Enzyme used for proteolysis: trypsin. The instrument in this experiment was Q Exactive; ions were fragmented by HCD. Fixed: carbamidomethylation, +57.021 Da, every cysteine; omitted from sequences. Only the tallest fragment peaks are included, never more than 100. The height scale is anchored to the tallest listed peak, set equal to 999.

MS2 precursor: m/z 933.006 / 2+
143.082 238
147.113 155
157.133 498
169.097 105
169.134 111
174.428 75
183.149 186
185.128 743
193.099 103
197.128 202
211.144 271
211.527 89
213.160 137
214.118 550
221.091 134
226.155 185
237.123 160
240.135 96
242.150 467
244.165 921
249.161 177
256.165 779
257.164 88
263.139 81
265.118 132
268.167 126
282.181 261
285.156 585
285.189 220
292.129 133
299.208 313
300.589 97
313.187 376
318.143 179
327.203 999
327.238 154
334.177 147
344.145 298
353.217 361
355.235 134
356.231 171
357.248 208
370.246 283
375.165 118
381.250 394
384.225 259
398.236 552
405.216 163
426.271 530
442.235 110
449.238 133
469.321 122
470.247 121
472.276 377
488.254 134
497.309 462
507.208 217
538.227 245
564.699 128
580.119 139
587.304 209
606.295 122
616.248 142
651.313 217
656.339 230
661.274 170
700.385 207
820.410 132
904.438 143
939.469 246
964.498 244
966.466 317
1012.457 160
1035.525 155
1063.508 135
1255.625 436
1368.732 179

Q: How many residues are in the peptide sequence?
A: 18 residues in total.

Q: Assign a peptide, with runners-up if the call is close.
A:
- ALAAAVLGYATYIDDLPK: 0.99

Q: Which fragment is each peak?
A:
ion	m/z
y1	147.113
a2	157.133
b2	185.128
int. AAA	214.118
y2-H2O	226.155
int. AAV	242.150
y2	244.165
b3	256.165
int. GYA	292.129
a4	299.208
int. AAAV	313.187
b4	327.203
int. LGY	334.177
int. IDD	344.145
int. AAVL	355.235
y3	357.248
a5	370.246
b5	398.236
int. LGYA	405.216
int. ATYI	449.238
y4	472.276
b6	497.309
int. YIDD	507.208
y5	587.304
y6	700.385
y8	964.498
y9	1035.525
y11	1255.625

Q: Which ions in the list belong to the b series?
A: b2, b3, b4, b5 and b6.